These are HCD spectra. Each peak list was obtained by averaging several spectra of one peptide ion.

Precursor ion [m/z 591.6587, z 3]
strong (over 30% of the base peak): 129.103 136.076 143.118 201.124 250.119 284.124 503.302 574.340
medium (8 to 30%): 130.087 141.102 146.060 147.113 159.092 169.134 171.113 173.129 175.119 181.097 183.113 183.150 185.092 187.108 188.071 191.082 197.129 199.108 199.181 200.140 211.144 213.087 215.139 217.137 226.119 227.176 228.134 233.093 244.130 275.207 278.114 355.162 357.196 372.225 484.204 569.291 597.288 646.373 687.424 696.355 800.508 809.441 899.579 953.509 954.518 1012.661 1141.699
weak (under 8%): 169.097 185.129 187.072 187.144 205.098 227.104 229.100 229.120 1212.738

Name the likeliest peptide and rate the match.
NYPDAAELVLLAPMKK, firm

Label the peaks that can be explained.
129.103: y1-H2O
130.087: y1-NH3
136.076: imm. Y
147.113: y1
250.119: a2
275.207: y2
278.114: b2
284.124: int PDA
355.162: int PDAA
357.196: int PMK
484.204: int PDAAE
503.302: y4
574.340: y5
597.288: int PDAAEL
687.424: y6
800.508: y7
899.579: y8
1012.661: y9
1141.699: y10
1212.738: y11

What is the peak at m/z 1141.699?
The ion y10 accounts for m/z 1141.699: the last 10 residues (ELVLLAPMKK), charge 1+.

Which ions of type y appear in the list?
y1, y2, y4, y5, y6, y7, y8, y9, y10 and y11.

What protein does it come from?
Uncharacterized protein YejA (yejA, P33913), residues 362 to 377.

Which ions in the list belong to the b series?
b2.